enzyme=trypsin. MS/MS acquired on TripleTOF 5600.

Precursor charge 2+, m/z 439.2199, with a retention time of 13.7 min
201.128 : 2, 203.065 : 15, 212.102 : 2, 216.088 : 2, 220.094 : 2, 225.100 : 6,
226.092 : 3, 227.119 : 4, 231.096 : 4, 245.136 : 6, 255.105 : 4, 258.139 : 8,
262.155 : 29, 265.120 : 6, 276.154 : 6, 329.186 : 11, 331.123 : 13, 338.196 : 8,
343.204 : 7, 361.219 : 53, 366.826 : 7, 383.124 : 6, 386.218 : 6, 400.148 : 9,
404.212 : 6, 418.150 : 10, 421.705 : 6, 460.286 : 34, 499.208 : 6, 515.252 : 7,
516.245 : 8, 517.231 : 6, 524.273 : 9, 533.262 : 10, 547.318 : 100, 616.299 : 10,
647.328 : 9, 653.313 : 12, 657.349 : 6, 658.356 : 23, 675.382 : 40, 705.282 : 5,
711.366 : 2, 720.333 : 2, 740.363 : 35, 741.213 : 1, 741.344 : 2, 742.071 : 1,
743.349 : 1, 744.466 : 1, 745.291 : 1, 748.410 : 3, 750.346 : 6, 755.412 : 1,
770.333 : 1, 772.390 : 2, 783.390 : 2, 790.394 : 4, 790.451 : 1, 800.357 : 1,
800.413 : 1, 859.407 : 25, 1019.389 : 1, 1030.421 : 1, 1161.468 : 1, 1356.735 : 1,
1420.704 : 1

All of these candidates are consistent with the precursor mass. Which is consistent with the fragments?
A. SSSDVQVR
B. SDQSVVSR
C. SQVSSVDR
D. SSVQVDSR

B, i.e. SDQSVVSR. The number of matched b and y ions is 1 for A, 12 for B, 1 for C and 3 for D.

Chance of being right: 0.99
Matched peaks:
y2 +SR 262.155
y3 +V 361.219
y4 +V 460.286
y5 +S 547.318
y6 +Q 675.382
y6^2+ 338.196
y7 +D 790.394
b2 +SD 203.065
b3 +Q 331.123
b4 +S 418.150
b5 +V 517.231
b6 +V 616.299
y3-18 343.204
y6-17 658.356
y6-18^2+ 329.186
y7-18 772.390
b4-18 400.148
b5-18 499.208